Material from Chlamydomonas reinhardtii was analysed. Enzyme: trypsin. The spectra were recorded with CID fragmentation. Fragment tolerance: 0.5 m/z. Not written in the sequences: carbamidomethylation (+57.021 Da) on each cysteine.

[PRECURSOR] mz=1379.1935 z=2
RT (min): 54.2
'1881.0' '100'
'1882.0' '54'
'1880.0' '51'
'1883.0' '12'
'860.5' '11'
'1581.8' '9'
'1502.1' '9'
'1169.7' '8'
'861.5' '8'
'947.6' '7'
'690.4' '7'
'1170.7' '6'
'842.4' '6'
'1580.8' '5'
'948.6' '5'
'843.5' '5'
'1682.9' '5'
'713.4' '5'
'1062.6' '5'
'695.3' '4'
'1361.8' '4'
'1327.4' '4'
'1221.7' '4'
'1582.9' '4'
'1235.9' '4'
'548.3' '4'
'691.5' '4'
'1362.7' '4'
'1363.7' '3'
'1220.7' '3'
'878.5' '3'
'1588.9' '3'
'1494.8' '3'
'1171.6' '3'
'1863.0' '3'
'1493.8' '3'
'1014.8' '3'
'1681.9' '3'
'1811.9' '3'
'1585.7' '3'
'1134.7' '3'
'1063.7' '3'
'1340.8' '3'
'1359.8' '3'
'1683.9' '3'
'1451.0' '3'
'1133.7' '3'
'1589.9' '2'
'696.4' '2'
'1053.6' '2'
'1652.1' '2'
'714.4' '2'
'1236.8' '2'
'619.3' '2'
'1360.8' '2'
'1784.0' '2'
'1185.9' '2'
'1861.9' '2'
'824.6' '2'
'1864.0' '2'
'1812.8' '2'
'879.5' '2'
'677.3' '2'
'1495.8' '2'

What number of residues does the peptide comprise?
27 residues long.

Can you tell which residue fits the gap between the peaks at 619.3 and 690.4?
Gap 71.1: alanine (A), residue mass 71.0.

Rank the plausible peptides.
STVTGATLFPTTSICSADSGIAAYPIR
Chance of being right: 0.99

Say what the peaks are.
y4: 548.3
y5: 619.3
y6: 690.4
y10: 1062.6
y11: 1133.7
y12: 1220.7
y14: 1493.8
y15: 1580.8
y16: 1681.9
y18: 1880.0
b9: 878.5
y8-H2O: 842.4
y18-H2O: 1861.9
y18-NH3: 1863.0
b8-H2O: 713.4
b14-H2O: 1359.8
b9-H2O or y8: 860.5
y6 isotope: 691.5
b9 isotope: 879.5
y10 isotope: 1063.7
b14-H2O isotope: 1360.8
y14 isotope: 1494.8
y18-NH3 isotope: 1864.0